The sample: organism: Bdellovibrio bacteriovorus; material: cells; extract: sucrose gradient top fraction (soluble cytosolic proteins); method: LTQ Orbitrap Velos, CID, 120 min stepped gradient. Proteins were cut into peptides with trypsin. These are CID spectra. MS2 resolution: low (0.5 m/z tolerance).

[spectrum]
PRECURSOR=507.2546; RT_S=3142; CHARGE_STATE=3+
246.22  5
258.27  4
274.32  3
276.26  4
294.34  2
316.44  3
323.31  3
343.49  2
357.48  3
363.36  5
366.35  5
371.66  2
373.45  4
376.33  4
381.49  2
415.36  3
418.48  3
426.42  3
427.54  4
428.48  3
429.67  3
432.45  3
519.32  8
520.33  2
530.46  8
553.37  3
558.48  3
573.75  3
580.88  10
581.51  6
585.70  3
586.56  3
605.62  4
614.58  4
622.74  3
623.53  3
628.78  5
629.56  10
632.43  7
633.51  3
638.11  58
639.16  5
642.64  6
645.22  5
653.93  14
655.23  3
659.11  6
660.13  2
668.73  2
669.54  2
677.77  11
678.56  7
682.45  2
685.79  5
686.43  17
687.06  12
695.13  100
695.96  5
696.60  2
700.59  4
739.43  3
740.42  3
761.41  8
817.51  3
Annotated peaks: 276.26 (y(2) +EK); 519.32 (y(4) +NE); 632.43 (y(5) +L); 761.41 (y(6) +E); 530.46 (y(8)++ +LK[+57.0215]); 580.88 (y(9)++ +T); 638.11 (y(10)++ +N); 695.13 (y(11)++ +N); 246.22 (b(2) +MN); 520.33 (y(4) isotope); 633.51 (y(5) isotope)
Plausible peptides:
1. MNNTLK[+57.0215]ELNEEK: 0.70